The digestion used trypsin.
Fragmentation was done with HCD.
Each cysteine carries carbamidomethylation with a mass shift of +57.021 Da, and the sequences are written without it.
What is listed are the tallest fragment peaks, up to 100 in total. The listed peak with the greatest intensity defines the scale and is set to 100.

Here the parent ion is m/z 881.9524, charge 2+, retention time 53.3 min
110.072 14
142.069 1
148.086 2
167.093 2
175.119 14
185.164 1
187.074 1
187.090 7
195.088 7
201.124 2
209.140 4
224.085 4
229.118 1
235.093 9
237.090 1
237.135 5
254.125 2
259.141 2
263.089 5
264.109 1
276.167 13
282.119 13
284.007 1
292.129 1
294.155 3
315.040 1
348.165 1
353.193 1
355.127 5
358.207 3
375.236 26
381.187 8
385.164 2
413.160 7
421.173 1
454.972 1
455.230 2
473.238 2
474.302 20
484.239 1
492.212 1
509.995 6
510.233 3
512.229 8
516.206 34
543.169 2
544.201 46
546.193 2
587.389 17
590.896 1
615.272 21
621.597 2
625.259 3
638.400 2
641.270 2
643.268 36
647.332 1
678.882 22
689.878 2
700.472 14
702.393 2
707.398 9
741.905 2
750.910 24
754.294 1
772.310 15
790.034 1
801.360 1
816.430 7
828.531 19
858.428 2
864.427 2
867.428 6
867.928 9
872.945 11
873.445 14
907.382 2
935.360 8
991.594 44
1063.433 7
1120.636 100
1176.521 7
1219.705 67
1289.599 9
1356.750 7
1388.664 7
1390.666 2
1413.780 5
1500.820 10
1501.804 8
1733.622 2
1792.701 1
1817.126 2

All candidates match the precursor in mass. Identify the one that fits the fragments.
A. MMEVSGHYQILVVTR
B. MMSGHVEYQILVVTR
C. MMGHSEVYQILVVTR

The answer is MMSGHVEYQILVVTR, option B.

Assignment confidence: confident
Fragment annotation:
1120.636 → y(9)
1219.705 → y(10)
544.201 → b(5)
991.594 → y(8)
643.268 → b(6)
516.206 → a(5)
375.236 → y(3)
750.910 → y(13)++
678.882 → y(11)++
615.272 → a(6)
474.302 → y(4)
828.531 → y(7)
587.389 → y(5)
772.310 → b(7)
175.119 → y(1)
700.472 → y(6)
873.445 → precursor-NH3++
110.072 → immonium H
282.119 → int(SGH)
276.167 → y(2)
872.945 → precursor-H2O++
1500.820 → y(13)
235.093 → a(2)
1289.599 → b(11)
707.398 → y(12)++
381.187 → int(SGHV)
816.430 → y(14)++
1063.433 → b(9)
1356.750 → y(11)
1388.664 → b(12)
413.160 → int(MSGH)
1176.521 → b(10)
195.088 → int(GH)
237.135 → int(HV)
263.089 → b(2)
1413.780 → y(12)
209.140 → int(HV-CO)
294.155 → int(GHV)
358.207 → y(3)-NH3
625.259 → b(6)-H2O
259.141 → y(2)-NH3
741.905 → y(13)-H2O++
201.124 → int(VT)
167.093 → int(GH-CO)
754.294 → b(7)-H2O
292.129 → int(YQ)
264.109 → int(SGH-H2O)
421.173 → int(EYQ)
229.118 → int(VE)